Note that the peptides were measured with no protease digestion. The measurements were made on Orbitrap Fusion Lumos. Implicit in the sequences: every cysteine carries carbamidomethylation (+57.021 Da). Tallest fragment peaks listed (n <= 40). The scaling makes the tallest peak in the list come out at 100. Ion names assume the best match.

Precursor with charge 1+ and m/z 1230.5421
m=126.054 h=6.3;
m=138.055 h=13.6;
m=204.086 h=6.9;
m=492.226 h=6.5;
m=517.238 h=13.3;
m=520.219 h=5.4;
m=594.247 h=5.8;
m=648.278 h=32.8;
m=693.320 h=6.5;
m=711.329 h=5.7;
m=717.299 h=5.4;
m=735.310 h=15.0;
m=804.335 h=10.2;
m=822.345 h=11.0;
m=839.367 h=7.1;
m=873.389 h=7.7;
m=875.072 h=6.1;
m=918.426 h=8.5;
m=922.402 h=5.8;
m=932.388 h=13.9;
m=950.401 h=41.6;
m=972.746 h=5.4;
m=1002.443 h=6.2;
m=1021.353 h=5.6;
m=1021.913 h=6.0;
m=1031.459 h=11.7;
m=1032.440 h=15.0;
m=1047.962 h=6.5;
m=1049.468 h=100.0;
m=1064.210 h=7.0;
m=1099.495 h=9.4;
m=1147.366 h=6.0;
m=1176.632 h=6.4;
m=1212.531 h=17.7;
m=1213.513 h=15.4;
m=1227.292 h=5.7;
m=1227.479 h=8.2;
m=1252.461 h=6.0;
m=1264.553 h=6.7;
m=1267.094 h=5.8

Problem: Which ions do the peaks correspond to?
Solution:
- y6+, 711.33
- y8+, 1002.44
- y9+, 1099.50
- b4+, 520.22
- b5+, 648.28
- b6+, 735.31
- b7+, 822.35
- b8+, 950.40
- b9+, 1049.47
- y6-H2O+, 693.32
- b6-H2O+, 717.30
- b7-H2O+, 804.34
- b8-H2O+, 932.39
- b9-H2O+, 1031.46
- b9-NH3+, 1032.44
- a4+, 492.23
- a8+, 922.40
- prec-H2O+, 1212.53
- prec-NH3+, 1213.51
- internal PQYQ, 517.24

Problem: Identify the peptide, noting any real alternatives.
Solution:
- MPQYQSSQVY [very high, 99%]

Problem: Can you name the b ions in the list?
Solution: b4, b5, b6, b7, b8 and b9.

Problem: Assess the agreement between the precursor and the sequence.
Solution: Calc. m/z 1230.5460, error -3.1 ppm.

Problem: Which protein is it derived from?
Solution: Fibronectin type-III domain-containing protein 3A (FNDC3A, Q9Y2H6, Homo sapiens), residues 151 to 160.

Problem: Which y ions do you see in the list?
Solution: y6, y8 and y9.